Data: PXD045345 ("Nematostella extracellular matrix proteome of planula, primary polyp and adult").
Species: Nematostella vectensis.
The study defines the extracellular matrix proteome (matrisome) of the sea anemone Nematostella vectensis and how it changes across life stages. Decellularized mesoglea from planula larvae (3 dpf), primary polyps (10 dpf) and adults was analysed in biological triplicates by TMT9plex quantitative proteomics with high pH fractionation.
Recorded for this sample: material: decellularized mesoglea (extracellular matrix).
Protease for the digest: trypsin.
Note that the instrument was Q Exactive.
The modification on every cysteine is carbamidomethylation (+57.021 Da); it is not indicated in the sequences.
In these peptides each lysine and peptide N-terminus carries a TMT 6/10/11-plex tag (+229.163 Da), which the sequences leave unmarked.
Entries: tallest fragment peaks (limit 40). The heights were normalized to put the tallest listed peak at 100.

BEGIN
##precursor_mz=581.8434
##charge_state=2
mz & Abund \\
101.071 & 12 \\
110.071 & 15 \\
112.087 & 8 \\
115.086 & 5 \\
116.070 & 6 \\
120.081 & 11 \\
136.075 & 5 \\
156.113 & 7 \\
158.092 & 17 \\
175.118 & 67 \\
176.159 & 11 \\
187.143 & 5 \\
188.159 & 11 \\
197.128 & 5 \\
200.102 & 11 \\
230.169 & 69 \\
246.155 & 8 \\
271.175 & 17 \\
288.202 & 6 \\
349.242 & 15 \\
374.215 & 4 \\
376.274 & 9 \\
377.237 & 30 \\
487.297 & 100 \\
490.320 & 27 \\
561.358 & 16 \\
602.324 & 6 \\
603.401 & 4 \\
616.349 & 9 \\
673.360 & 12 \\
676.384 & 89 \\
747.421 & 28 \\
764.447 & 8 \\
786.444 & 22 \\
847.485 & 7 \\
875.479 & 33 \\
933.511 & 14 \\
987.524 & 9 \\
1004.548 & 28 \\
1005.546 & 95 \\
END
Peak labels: y1 +R at 175.118, y2 +I at 288.202, y4 +AQ at 487.297, y5 +D at 602.324, y6 +A at 673.360, y7 +L at 786.444, b1 +F at 377.237, b2 +L at 490.320, b3 +A at 561.358, b4 +D at 676.384, b5 +A at 747.421, b6 +Q at 875.479, y1-NH3 at 158.092, y2-NH3 at 271.175, a1 at 349.242, a6 at 847.485, int. AQ at 200.102, Imm-Q at 101.071, Imm-R-NH3 at 112.087, Imm-F at 120.081, cleaved tag at 230.169
Candidates, best first: {"FLADAQIR": 0.99}
Modified residues: only the fixed ones; Molecular formula: C50[13C]4H88N13[15N]O14; Share of listed intensity explained: 70%; Cleavages seen: 7 of 7; Protein: Dynein heavy chain, cytoplasmic (NEMVEDRAFT_v1g241316, A7RXA1)